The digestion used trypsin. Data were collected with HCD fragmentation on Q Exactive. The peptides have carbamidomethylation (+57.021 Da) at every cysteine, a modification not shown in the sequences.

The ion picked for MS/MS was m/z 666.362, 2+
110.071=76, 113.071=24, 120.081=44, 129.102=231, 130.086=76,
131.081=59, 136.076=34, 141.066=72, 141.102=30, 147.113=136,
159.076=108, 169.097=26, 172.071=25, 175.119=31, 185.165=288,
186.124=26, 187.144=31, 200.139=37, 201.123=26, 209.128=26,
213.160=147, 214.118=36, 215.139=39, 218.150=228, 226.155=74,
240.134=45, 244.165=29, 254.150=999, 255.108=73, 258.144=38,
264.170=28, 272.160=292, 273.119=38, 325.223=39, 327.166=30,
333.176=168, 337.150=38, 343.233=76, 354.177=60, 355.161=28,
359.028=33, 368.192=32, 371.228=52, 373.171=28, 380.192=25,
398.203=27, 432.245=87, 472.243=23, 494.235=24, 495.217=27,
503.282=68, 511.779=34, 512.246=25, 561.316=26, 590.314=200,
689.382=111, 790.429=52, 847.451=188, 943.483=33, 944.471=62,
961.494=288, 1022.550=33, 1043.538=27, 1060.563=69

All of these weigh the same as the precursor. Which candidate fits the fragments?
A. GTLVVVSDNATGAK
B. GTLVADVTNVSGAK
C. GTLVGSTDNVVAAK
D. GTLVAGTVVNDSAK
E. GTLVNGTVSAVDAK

Option: E; peptide: GTLVNGTVSAVDAK.

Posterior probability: 99%
Matched peaks: 129.102 -> y1-H2O, 130.086 -> y1-NH3, 131.081 -> a2, 141.066 -> b2-H2O, 147.113 -> y1, 159.076 -> b2, 172.071 -> internal NG, 185.165 -> internal LV-CO, 186.124 -> internal VN-CO, 187.144 -> internal TL-CO, 200.139 -> y2-H2O, 201.123 -> y2-NH3, 213.160 -> internal LV, 214.118 -> internal VN, 215.139 -> internal TL, 218.150 -> y2, 240.134 -> internal GTV-H2O, 244.165 -> a3, 254.150 -> b3-H2O, 255.108 -> internal NGT-H2O, 258.144 -> internal GTV, 272.160 -> b3, 273.119 -> internal NGT, 333.176 -> y3, 343.233 -> a4, 371.228 -> b4, 373.171 -> internal SAVD, 432.245 -> y4, 472.243 -> y10-H2O++, 503.282 -> y5, 590.314 -> y6, 689.382 -> y7, 790.429 -> y8, 847.451 -> y9, 943.483 -> y10-H2O, 944.471 -> y10-NH3, 961.494 -> y10, 1043.538 -> y11-NH3, 1060.563 -> y11